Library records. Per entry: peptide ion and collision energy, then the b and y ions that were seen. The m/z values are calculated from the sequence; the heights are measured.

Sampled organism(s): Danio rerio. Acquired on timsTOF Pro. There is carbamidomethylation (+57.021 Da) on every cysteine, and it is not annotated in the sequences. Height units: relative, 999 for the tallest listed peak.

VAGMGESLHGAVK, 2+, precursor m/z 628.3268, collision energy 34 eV
228.134	376	b3
246.181	199	y2
317.218	260	y3
359.175	143	b4
374.240	566	y4
416.196	95	b5
511.299	588	y5
545.239	303	b6
624.383	376	y6
632.271	182	b7
711.415	601	y7
745.355	99	b8
840.457	402	y8
882.414	82	b9
897.479	999	y9
939.435	52	b10
1010.472	39	b11
1028.519	43	y10
1085.541	471	y11
1109.541	91	b12
1156.578	134	y12

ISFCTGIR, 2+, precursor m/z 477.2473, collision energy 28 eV
345.224	494	y3
446.272	629	y4
606.303	999	y5
753.371	775	y6
840.403	741	y7

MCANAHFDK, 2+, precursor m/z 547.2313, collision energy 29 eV
262.140	216	y2
292.078	362	b2
363.116	237	b3
409.208	283	y3
477.158	250	b4
546.267	687	y4
548.196	112	b5
617.304	191	y5
685.254	100	b6
731.347	541	y6
802.384	999	y7
832.323	83	b7
947.350	83	b8
962.415	491	y8

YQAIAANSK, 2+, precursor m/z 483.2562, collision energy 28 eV
292.129	383	b2
348.188	547	y3
419.225	999	y4
476.250	287	b4
490.262	410	y5
603.346	356	y6
674.383	671	y7
802.442	123	y8

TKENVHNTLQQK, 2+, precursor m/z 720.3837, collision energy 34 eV
230.150	234	b2
275.171	765	y2
359.193	675	b3
403.230	649	y3
473.235	649	b4
516.314	260	y4
572.304	428	b5
617.362	480	y5
709.363	779	b6
731.405	298	y6
823.406	130	b7
868.464	623	y7
924.453	272	b8
967.532	246	y8
1037.537	117	b9
1081.575	999	y9
1165.596	428	b10
1210.617	169	y10

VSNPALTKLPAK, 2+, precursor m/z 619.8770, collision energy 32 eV
218.150	271	y2
301.151	439	b3
315.203	961	y3
398.203	532	b4
428.287	588	y4
469.241	448	b5
556.382	560	y5
582.325	383	b6
657.429	999	y6
683.372	84	b7
770.513	616	y7
811.467	103	b8
841.551	532	y8
924.551	355	b9
938.603	364	y9
1021.604	93	b10
1052.646	476	y10
1139.678	215	y11

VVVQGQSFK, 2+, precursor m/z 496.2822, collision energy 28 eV
294.181	885	y2
298.213	228	b3
381.213	999	y3
426.271	762	b4
509.272	193	y4
566.293	561	y5
694.352	430	y6
698.383	202	b7
793.420	412	y7
892.489	219	y8

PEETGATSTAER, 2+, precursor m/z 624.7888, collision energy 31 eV
227.103	383	b2
304.162	117	y2
356.145	946	b3
375.199	276	y3
457.193	999	b4
476.246	266	y4
514.214	96	b5
563.278	340	y5
585.251	500	b6
664.326	563	y6
686.299	223	b7
735.363	393	y7
792.385	627	y8
893.432	489	y9
945.416	96	b10
1022.475	234	y10
1151.517	106	y11

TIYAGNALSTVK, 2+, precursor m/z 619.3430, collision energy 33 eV
246.181	652	y2
347.229	579	y3
378.202	348	b3
434.261	594	y4
449.239	507	b4
547.345	319	y5
618.382	174	y6
691.341	405	b7
732.425	463	y7
789.446	724	y8
860.484	608	y9
1023.547	999	y10
1136.631	130	y11

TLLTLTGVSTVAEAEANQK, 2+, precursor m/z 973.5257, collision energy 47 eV
215.139	215	b2
275.171	121	y2
328.223	525	b3
389.214	353	y3
429.271	999	b4
460.251	887	y4
542.355	448	b5
589.294	620	y5
643.403	301	b6
660.331	267	y6
700.424	86	b7
789.374	612	y7
799.492	198	b8
860.411	422	y8
886.524	86	b9
959.479	77	y9
1060.527	327	y10
1147.559	405	y11
1303.649	190	y13
1404.697	198	y14

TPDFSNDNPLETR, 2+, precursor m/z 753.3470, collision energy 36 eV
199.108	137	b2
276.167	175	y2
314.135	733	b3
405.209	384	y3
461.203	487	b4
518.293	26	y4
548.235	175	b5
615.346	999	y5
662.278	143	b6
729.389	389	y6
777.305	183	b7
844.416	252	y7
891.348	92	b8
958.459	395	y8
1045.491	343	y9
1101.485	26	b10
1192.559	74	y10
1230.527	37	b11
1307.586	115	y11

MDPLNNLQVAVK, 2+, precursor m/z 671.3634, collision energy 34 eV
246.181	348	y2
247.075	500	b2
317.218	94	y3
344.127	261	b3
416.287	442	y4
457.212	174	b4
544.345	130	y5
571.254	246	b5
657.429	319	y6
771.472	369	y7
798.381	72	b7
885.515	999	y8
926.440	109	b8
998.599	558	y9
1025.508	87	b9
1095.652	166	y10

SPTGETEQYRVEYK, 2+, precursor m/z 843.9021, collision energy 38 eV
310.176	999	y2
343.161	548	b4
439.219	145	y3
472.204	790	b5
538.287	483	y4
573.251	644	b6
694.388	338	y5
702.294	516	b7
830.353	354	b8
857.452	435	y6
985.510	177	y7
993.416	467	b9
1114.553	161	y8
1149.517	145	b10
1248.585	290	b11
1344.643	177	y10
1377.628	161	b12
1401.664	145	y11

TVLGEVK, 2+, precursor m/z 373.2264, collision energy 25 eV
246.181	656	y2
371.229	453	b4
375.224	952	y3
432.245	968	y4
545.329	640	y5
644.398	999	y6